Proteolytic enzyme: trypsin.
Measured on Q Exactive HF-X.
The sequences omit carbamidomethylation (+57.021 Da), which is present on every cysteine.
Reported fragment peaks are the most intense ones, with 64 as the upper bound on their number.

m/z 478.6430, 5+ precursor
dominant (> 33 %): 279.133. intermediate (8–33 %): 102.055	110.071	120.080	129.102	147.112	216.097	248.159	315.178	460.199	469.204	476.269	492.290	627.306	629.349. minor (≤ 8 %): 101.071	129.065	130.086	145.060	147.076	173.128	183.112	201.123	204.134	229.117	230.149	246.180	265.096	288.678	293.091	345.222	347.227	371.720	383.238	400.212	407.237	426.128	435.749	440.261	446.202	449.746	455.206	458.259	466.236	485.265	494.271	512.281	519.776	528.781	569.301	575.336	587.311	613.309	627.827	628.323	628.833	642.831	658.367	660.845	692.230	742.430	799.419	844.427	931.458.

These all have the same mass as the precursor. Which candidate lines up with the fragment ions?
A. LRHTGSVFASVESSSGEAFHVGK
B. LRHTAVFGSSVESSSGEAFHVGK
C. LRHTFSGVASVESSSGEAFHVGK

C, which is LRHTFSGVASVESSSGEAFHVGK.

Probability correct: 0.99
Assignments: 147.112 is y1; 129.102 is y1-H2O; 120.080 is imm. F; 102.055 is imm. E; 110.071 is imm. H; 130.086 is y1-NH3; 519.776 is b10-H2O 2+; 449.746 is b8 2+; 466.236 is y9 2+; 485.265 is b9 2+; 799.419 is b7; 642.831 is b12 2+; 528.781 is b10 2+; 204.134 is y2; 400.212 is b7 2+; 658.367 is y6; 440.261 is y4; 844.427 is y8; 931.458 is y9